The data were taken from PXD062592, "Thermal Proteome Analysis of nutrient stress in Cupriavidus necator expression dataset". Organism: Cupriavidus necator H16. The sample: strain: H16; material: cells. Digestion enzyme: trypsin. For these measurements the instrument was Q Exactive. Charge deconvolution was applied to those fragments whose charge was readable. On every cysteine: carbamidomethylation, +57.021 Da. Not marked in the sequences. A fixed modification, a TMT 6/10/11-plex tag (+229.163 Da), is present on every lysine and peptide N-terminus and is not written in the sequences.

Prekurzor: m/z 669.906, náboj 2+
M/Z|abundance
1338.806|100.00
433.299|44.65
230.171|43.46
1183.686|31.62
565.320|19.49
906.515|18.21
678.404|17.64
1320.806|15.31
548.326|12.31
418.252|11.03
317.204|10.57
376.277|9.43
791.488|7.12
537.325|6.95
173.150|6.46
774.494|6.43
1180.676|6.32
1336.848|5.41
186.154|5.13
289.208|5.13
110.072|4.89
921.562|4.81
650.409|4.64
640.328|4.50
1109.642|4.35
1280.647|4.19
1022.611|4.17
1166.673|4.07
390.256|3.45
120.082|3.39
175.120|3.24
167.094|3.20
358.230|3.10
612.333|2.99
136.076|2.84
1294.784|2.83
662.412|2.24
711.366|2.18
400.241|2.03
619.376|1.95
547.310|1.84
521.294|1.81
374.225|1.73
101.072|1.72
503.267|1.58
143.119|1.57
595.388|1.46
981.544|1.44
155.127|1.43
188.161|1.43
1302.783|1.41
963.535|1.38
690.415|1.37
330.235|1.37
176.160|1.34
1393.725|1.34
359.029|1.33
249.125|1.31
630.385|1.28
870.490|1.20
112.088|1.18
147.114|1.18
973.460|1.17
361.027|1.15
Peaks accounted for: 120.082 (F immonium), 230.171 (intact tag), 289.208 (a1), 317.204 (b1), 376.277 (y1), 390.256 (a2), 400.241 (b2-H2O), 418.252 (b2), 433.299 (y2), 537.325 (a3), 547.310 (b3-H2O), 548.326 (y3), 565.320 (b3), 650.409 (a4), 678.404 (b4), 774.494 (y5), 791.488 (b5), 906.515 (b6), 921.562 (y6), 963.535 (b7), 1022.611 (y7), 1338.806 (p)
Assignment: STFIIDGK 0.99
PTMs: only the fixed ones | Intensity explained: 70% | Backbone bonds with an ion: 7 of 7 | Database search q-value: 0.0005 | Source protein: thioredoxin-dependent peroxiredoxin (H16_A2269, Q0K9F5) | Location: 121-128 | Species: Cupriavidus necator